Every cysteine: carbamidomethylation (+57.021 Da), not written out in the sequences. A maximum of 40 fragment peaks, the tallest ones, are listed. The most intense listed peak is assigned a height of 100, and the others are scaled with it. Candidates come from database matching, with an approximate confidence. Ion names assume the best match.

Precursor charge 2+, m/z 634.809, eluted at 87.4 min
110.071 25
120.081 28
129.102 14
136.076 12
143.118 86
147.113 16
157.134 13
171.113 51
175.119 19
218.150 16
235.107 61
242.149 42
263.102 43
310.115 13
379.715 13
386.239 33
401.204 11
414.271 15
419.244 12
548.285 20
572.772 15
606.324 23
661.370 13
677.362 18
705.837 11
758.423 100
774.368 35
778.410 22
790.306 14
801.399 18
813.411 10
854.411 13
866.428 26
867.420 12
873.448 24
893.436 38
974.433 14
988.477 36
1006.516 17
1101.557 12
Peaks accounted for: 147.113: y(1); 218.150: y(2); 386.239: y(4); 606.324: y(6); 677.362: y(7); 778.410: y(8); 893.436: y(9); 1006.516: y(10); 263.102: b(2); 129.102: y(1)-H2O; 235.107: a(2); 401.204: internal-LDTA; 120.081: immonium F; 136.076: immonium Y
Rank 1: DFLDTAGYPAAK
Assignment confidence: 0.99
Mods: none | Calculated mass: 1267.6085 Da | Share of listed intensity explained: 35% | Bond coverage: 8 of 11 | Precursor neutral mass: 1267.603 Da | Order taken from the database: D1-F2, G7-Y8, P9-A10
Further peaks fit a co-eluting peptide: AVALHGDHLDDPLEIMR, 3+, precursor 634.66. Ions: 171.113: b(2); 175.119: y(1); 242.149: b(3); 419.244: y(3); 548.285: y(4); 661.370: y(5); 758.423: y(6); 801.399: b(8); 873.448: y(7); 988.477: y(8); 1101.557: y(9)

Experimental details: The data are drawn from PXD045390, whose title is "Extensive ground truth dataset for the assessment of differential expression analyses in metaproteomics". Proteins were proteolysed with trypsin. Mass spectrometer: Orbitrap Exploris 480. Fragmentation method: HCD.